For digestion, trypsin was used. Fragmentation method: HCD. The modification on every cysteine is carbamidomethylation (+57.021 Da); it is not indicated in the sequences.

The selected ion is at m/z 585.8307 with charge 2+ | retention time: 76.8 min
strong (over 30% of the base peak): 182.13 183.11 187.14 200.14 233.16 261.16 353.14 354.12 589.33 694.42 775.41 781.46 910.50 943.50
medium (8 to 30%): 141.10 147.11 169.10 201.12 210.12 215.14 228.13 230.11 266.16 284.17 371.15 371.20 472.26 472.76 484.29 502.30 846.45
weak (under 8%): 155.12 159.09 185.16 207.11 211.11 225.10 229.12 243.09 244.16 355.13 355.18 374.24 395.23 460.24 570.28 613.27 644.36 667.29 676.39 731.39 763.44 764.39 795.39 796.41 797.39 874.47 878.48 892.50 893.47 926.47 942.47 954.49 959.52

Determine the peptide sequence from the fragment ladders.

Since the precursor at m/z 585.8307 has charge 2+, its neutral mass is 1169.647 Da.

Beginning at water plus a proton (19.018), read the y ions from the C-terminus:
y1 147.11: +128.09 = K
y2 284.17: +137.06 = H
y3 371.20: +87.03 = S
y4 484.29: +113.09 = L/I
y6 694.42: +210.13 = a gap that may be L/I + P (this step gives no order)
y7 781.46: +87.04 = S
y8 910.50: +129.04 = E
MH+ minus the last y ion: 260.15 = a gap that may be F + L/I (this step gives no order)

Combined: (260.15 Da)ES(210.13 Da)LSHK. These steps give only the mass of each gap. L = Leu or Ile.

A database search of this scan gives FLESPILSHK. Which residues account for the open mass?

FL weighs 260.152, for the gap of 260.15.
PI weighs 210.137, for the gap of 210.13.
Total: 1169.644 Da calculated, 1169.647 Da from the precursor.

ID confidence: confident
Fragment assignments: 147.11 is y1; 284.17 is y2; 371.20 is y3; 484.29 is y4; 694.42 is y6; 781.46 is y7; 910.50 is y8; 261.16 is b2; 266.16 is y2-H2O; 763.44 is y7-H2O; 892.50 is y8-H2O; 893.47 is y8-NH3; 233.16 is a2
Another precursor seems to contribute: QVPAWSQNLK [z=2] - 228.13 is b2; 502.30 is y4; 589.33 is y5; 775.41 is y6; 797.39 is b7; 846.45 is y7; 943.50 is y8